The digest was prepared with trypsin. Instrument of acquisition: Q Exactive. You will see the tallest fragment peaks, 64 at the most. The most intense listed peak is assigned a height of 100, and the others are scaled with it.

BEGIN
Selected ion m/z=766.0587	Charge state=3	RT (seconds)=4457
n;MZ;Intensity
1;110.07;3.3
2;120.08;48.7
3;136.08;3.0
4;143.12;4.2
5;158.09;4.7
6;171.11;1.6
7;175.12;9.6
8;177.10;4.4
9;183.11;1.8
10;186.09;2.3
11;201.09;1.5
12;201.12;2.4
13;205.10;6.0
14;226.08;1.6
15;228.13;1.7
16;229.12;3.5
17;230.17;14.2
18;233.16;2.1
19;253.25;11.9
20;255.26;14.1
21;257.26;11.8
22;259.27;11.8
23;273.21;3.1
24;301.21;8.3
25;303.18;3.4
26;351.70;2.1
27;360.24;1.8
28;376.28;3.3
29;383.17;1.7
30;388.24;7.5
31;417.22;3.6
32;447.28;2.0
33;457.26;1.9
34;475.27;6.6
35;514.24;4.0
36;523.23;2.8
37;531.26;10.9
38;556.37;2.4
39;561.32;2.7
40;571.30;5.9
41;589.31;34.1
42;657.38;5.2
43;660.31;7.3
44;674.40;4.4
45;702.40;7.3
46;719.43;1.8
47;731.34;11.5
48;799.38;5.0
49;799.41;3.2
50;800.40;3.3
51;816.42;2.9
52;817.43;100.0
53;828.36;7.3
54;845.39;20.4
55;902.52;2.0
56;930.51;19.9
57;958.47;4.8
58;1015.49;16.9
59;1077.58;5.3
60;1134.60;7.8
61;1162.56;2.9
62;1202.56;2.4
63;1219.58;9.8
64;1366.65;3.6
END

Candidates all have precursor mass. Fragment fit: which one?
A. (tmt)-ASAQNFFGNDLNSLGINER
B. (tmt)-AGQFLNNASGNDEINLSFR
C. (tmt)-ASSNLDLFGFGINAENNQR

Answer: C
Matches among the b and y ions: 3 for A, 2 for B and 21 for C.

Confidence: 99%
Peaks accounted for: 175.12 -> y1, 303.18 -> y2, 417.22 -> y3, 531.26 -> y4, 660.31 -> y5, 731.34 -> y6, 845.39 -> y7, 958.47 -> y8, 1015.49 -> y9, 1162.56 -> y10, 1219.58 -> y11, 1366.65 -> y12, 301.21 -> b1, 388.24 -> b2, 475.27 -> b3, 589.31 -> b4, 702.40 -> b5, 817.43 -> b6, 930.51 -> b7, 1077.58 -> b8, 1134.60 -> b9, 158.09 -> y1-NH3, 514.24 -> y4-NH3, 828.36 -> y7-NH3, 1202.56 -> y11-NH3, 457.26 -> b3-H2O, 571.30 -> b4-H2O, 799.41 -> b6-H2O, 800.40 -> b6-NH3, 273.21 -> a1, 360.24 -> a2, 447.28 -> a3, 561.32 -> a4, 674.40 -> a5, 902.52 -> a7, 143.12 -> int(GI-CO), 171.11 -> int(GI), 177.10 -> int(FG-CO), 186.09 -> int(NA), 201.09 -> int(AE), 201.12 -> int(LD-CO), 205.10 -> int(FG), 228.13 -> int(NL), 229.12 -> int(LD), 120.08 -> imm(F), 230.17 -> cleaved tag